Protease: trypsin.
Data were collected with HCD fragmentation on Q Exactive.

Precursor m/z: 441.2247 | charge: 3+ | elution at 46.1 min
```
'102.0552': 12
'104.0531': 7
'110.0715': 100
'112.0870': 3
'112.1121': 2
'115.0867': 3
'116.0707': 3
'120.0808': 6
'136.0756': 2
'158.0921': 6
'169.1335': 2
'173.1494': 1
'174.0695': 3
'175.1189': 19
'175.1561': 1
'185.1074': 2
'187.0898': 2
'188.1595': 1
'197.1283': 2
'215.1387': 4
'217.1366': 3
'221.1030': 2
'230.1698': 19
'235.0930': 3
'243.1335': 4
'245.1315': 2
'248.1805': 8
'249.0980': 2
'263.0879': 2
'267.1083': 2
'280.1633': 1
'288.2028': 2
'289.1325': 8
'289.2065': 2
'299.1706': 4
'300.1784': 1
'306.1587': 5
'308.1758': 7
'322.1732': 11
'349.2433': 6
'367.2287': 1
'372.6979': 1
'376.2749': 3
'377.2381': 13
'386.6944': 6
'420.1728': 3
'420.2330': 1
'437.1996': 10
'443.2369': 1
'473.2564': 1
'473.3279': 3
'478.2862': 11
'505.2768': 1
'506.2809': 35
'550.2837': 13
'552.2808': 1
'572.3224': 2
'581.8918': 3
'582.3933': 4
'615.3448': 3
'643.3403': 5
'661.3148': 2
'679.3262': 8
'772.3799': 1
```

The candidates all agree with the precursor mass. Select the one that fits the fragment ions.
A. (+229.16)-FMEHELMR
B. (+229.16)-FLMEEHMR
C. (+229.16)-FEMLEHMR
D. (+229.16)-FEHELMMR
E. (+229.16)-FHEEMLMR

(+229.16)-FEHELMMR, labeled D. b and y ion matches: 3 for A, 3 for B, 4 for C, 12 for D and 9 for E.

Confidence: confident, 99%
Peak labels: 102.06 -> Imm-E; 104.05 -> Imm-M; 110.07 -> Imm-H; 112.09 -> Imm-R-NH3; 120.08 -> Imm-F; 158.09 -> y1-NH3; 175.12 -> y1; 215.14 -> internal EL-CO; 217.14 -> internal LM-CO; 230.17 -> whole tag; 235.09 -> internal MM-CO; 243.13 -> internal EL; 245.13 -> internal LM; 249.10 -> internal EH-H2O; 263.09 -> internal MM; 267.11 -> internal EH; 289.13 -> y2-NH3; 306.16 -> y2; 322.17 -> b3²⁺; 349.24 -> a1; 377.24 -> b1; 386.69 -> b4²⁺; 420.17 -> y3-NH3; 437.20 -> y3; 443.24 -> b5²⁺; 478.29 -> a2; 506.28 -> b2; 550.28 -> y4; 615.34 -> a3; 643.34 -> b3; 661.31 -> y5-H2O; 679.33 -> y5; 772.38 -> b4